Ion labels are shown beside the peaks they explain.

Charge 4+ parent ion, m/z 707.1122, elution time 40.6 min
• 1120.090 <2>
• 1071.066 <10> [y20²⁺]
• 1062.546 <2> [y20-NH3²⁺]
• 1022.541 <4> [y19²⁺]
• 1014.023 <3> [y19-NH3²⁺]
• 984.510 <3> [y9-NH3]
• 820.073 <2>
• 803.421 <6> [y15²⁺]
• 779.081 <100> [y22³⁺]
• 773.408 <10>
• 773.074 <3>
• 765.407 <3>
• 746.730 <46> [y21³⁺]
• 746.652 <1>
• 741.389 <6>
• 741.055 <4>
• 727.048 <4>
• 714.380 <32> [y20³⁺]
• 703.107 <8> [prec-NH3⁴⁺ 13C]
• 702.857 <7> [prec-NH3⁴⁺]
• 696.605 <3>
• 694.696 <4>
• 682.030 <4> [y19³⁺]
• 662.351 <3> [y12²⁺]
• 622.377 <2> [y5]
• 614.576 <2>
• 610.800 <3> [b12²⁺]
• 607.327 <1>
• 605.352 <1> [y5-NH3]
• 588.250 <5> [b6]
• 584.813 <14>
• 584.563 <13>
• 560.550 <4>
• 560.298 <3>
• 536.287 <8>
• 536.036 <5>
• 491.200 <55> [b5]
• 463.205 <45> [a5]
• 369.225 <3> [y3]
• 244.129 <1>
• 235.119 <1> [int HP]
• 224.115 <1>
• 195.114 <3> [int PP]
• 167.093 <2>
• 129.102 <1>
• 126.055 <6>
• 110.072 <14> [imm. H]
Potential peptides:
1. (-17.03)-QQGGHPPPPQGRPQGPPQQGGHPRPPR [90%]
Chemical formula: C122H185N45O34; Calculated monoisotopic mass: 2824.4131 Da; Precursor error: +2.3 ppm; Bonds covered: 8 of 26; Protein's organism: Homo sapiens; Observed mass: 2824.420 Da

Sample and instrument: The sample analysed here came from Homo sapiens. Recorded for this sample: material: stimulated saliva; extract: LysC and trypsin digest; method: nano-LC C18 reversed phase, Q Exactive HF, top12 DDA HCD. Fragmentation: HCD.